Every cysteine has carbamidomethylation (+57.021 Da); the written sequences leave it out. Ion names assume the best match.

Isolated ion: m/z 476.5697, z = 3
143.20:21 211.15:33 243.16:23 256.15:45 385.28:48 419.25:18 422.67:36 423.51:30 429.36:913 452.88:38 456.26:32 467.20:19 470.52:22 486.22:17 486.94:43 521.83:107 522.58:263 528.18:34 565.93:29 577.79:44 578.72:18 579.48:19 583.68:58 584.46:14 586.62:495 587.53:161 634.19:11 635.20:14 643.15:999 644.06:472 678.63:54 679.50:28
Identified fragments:
  422.67 y7^2
  486.94 y8^2
  522.58 y9^2
  586.62 y10^2
  643.15 y11^2
  429.36 y11^3
  143.20 b2
  256.15 b3
  456.26 b5
  528.18 y4-H2O
Rank 1: AALEAQNALHN[Deamidated]M[Oxidation]K
P(correct): 0.50
Other candidates: AALEAQN[Deamidated]ALHNM[Oxidation]K (0.40)
Protein match: CUGBP Elav-like family member 1 (CELF1, Q92879)
Location: 71-83
Organism: Homo sapiens

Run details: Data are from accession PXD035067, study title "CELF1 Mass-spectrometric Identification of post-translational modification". Species: Homo sapiens. The study asks how phosphorylation controls the stability of the RNA-binding protein CELF1 during epithelial-to-mesenchymal transition of breast epithelial cells. GFP-tagged CELF1 was expressed in MCF-10A cells treated with TGF-beta and the proteasome inhibitor MG-132, pulled down with GFP-trap, gel-purified and digested separately with trypsin or chymotrypsin to map post-translational modification sites. Recorded for this sample: strain: MCF-10A; material: cells, GFP-CELF1 immunoprecipitate gel band; genotype: overexpression of GFP-tagged wild-type CELF1; extract: trypsin digest. Proteolysis was carried out with trypsin. Fragmentation by CID; spectra measured on Orbitrap Fusion Lumos. Fragment tolerance: 0.5 m/z.